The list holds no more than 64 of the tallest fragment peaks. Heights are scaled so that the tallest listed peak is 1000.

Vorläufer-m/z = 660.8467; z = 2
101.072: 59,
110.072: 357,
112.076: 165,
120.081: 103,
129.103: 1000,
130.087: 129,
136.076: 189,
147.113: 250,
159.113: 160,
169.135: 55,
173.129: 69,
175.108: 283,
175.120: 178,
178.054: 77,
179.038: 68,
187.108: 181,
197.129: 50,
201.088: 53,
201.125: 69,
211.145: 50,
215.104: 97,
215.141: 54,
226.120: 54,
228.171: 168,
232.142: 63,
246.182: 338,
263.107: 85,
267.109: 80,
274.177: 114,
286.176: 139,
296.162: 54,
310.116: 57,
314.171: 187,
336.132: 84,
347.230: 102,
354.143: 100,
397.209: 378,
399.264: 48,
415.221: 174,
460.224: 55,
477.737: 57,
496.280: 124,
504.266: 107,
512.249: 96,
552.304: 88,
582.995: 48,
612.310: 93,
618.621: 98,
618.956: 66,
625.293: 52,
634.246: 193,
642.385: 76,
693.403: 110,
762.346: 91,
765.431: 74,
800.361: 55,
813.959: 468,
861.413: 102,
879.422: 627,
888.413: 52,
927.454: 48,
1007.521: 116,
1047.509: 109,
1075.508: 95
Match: (+27.99)-SVVKPNSYGDVK (0.25); alternatively S(+27.99)VVKPNSYGDVK (0.10)
Neutral mass: 1319.679 Da
Annotation for the leading candidate: 129.103 [y1-H2O] | 879.422 [y8] | 246.182 [y2] | 147.113 [y1] | 634.246 [internal PNSYGD] | 136.076 [Y immonium] | 314.171 [b3] | 187.108 [a2] | 228.171 [y2-H2O] | 286.176 [a3] | 130.087 [y1-NH3] | 1007.521 [y9] | 1047.509 [a10] | 504.266 [y9^2] | 861.413 [y8-H2O] | 215.104 [b2] | 1075.508 [b10] | 296.162 [b3-H2O]

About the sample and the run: Digestion was done with trypsin. Mass spectrometer Q Exactive, fragmentation HCD.